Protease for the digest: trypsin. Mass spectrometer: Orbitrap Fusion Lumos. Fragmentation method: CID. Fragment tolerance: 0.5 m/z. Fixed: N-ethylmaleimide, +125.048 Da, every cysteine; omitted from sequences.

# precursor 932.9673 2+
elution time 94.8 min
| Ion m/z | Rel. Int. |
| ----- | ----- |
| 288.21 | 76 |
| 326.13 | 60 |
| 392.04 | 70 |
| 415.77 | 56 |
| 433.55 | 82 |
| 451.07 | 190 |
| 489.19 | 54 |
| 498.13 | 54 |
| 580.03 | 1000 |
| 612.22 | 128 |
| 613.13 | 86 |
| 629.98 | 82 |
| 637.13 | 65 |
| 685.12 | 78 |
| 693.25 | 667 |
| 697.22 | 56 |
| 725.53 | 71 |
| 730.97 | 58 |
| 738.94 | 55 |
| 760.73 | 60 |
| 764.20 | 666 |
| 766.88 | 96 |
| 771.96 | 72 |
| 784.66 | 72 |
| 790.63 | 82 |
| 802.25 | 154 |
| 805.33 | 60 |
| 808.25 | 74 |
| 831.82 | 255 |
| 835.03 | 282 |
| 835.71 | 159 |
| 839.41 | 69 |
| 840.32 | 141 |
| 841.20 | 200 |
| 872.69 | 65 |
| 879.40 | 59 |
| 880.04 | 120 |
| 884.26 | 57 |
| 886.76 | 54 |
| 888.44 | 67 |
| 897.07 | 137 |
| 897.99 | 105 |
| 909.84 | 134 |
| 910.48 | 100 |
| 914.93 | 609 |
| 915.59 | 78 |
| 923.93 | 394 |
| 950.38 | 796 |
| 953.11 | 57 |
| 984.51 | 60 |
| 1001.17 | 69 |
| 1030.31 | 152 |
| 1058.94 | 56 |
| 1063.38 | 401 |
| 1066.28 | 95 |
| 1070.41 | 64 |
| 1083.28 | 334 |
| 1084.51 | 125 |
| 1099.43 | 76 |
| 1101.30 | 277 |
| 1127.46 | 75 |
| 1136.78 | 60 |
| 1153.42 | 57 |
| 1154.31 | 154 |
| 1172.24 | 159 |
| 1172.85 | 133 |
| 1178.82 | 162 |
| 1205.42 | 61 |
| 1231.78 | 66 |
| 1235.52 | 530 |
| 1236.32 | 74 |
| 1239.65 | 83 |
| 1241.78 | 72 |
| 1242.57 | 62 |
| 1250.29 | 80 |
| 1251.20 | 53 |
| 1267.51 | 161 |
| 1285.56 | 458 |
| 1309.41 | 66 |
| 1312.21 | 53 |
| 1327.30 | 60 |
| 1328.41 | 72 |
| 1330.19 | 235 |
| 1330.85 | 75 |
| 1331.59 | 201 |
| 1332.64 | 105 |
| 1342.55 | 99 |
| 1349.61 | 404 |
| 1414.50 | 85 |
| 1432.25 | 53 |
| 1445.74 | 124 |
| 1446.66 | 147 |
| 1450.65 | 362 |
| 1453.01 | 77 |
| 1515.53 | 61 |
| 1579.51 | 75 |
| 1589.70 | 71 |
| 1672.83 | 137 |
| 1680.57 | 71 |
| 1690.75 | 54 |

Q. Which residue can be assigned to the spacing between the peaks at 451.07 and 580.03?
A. For a gap of 128.96, the match is glutamate (E), with residue mass 129.04.

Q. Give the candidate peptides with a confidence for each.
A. ALTETNGDIDAAIEYLR
Match probability: 99%
Could also be: nothing close

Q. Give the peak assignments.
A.
mz,ion
288.21,y2+
451.07,y3+
498.13,b5-H2O+
580.03,y4+
612.22,b6-H2O+
629.98,b6+
693.25,y5+
764.20,y6+
790.63,y14++
802.25,b8+
831.82,y15-H2O++
841.20,y15++
923.93,precursor-H2O++
950.38,y8+
1030.31,b10+
1063.38,y9+
1083.28,b11-H2O+
1101.30,b11+
1154.31,b12-H2O+
1172.24,b12+
1235.52,y11+
1267.51,b13-H2O+
1285.56,b13+
1331.59,y12-H2O+
1332.64,y12-H2O+ isotope
1349.61,y12+
1414.50,b14+
1450.65,y13+
1579.51,y14+
1672.83,b16-H2O+
1680.57,y15+
1690.75,b16+